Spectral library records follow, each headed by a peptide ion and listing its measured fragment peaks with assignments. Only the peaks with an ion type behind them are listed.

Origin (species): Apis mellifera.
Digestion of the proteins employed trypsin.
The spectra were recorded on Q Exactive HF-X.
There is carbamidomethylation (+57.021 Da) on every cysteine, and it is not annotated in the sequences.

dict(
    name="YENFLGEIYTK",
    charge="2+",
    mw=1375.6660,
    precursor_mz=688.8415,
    x=[102.055, 120.081, 129.102, 130.087, 136.076, 147.113, 226.083, 230.149, 234.124, 244.093, 248.161, 261.161, 262.119, 265.118, 277.155, 293.113, 300.155, 373.151, 375.203, 391.159, 393.213, 407.157, 411.224, 413.240, 463.219, 524.309, 526.230, 554.226, 653.349, 710.373, 823.456, 970.525, 1067.548, 1084.568, 1196.595, 1213.610],
    ab=[3, 6, 6, 3, 100, 9, 3, 2, 13, 3, 16, 2, 9, 67, 4, 39, 12, 5, 8, 3, 2, 19, 26, 3, 5, 14, 7, 6, 5, 66, 38, 19, 6, 34, 5, 7],
    label=["imm. E", "imm. F", "y1-H2O", "y1-NH3", "imm. Y", "y1", "int EN-H2O", "y2-H2O", "int NF-CO", "int EN", "y2", "int FL", "int NF", "a2", "int IY", "b2", "int LGE", "int ENF-H2O", "int NFL", "int ENF", "y3-H2O", "b3", "y3", "int LGEI", "int GEIY", "y4", "a4", "b4", "y5", "y6", "y7", "y8", "y9-NH3", "y9", "y10-NH3", "y10"]
)
Posterior probability: 99%